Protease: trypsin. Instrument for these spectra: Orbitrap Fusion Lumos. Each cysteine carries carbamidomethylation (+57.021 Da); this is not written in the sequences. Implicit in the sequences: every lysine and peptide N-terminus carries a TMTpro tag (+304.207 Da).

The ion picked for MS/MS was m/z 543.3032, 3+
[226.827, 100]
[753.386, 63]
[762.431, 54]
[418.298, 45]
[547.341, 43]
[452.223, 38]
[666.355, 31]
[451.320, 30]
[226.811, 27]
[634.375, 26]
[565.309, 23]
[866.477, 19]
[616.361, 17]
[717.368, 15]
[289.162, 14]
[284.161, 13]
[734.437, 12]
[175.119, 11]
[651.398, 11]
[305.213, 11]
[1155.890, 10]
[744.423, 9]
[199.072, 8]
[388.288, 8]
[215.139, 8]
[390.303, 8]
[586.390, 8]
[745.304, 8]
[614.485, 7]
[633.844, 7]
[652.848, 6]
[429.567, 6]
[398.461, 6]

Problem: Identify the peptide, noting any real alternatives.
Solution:
1. LESQISTLYGGR [high]

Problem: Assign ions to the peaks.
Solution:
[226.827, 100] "n/a"
[753.386, 63] "y7"
[762.431, 54] "b4"
[418.298, 45] "b1"
[547.341, 43] "b2"
[452.223, 38] "y4"
[666.355, 31] "y6"
[451.320, 30] "n/a"
[226.811, 27] "n/a"
[634.375, 26] "b3"
[565.309, 23] "y5"
[866.477, 19] "y8"
[616.361, 17] "b3-H2O"
[717.368, 15] "n/a"
[289.162, 14] "y3"
[284.161, 13] "n/a"
[734.437, 12] "a4"
[175.119, 11] "y1"
[651.398, 11] "n/a"
[305.213, 11] "whole tag"
[1155.890, 10] "n/a"
[744.423, 9] "b4-H2O"
[199.072, 8] "n/a"
[388.288, 8] "n/a"
[215.139, 8] "int(TL)"
[390.303, 8] "a1"
[586.390, 8] "n/a"
[745.304, 8] "n/a"
[614.485, 7] "n/a"
[633.844, 7] "n/a"
[652.848, 6] "n/a"
[429.567, 6] "n/a"
[398.461, 6] "n/a"